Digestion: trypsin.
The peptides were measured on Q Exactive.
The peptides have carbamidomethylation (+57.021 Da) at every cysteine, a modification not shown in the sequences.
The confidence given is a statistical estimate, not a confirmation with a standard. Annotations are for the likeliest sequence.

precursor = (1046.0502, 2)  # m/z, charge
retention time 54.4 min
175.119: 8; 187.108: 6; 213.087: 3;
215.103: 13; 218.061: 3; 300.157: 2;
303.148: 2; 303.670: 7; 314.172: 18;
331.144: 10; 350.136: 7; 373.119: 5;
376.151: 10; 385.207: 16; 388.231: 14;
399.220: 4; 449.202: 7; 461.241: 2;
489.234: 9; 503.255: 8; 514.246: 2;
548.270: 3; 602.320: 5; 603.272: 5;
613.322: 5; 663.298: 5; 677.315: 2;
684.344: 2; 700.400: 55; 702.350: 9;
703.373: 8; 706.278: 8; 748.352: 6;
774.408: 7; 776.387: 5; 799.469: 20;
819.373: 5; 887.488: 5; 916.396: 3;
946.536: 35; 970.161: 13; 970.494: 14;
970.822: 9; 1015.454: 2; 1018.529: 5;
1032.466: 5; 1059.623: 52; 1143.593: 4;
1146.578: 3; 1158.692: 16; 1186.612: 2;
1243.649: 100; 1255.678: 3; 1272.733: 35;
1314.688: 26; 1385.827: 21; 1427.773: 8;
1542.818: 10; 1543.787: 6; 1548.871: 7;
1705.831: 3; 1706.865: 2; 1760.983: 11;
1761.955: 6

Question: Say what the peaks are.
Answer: y1 at 175.119; y6 at 700.400; y7 at 799.469; y8 at 946.536; y9 at 1059.623; y10 at 1158.692; y11 at 1272.733; y12 at 1385.827; y13 at 1548.871; b3 at 331.144; b7 at 819.373; b8-NH3 at 916.396; b9-NH3 at 1015.454; a3 at 303.148; internal PD at 213.087; internal GC at 218.061; internal CPD at 373.119; internal PDY at 376.151; internal PDYL at 489.234; internal PDYLNV at 702.350

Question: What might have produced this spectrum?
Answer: {"IGCPDYLNVLFVPTVVER": "99%"}

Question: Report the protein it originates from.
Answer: LysR family transcriptional regulator (WS90_14095, A0A081V437, Burkholderia cepacia), residues 103 to 120; number of other genes with the same peptide: 4.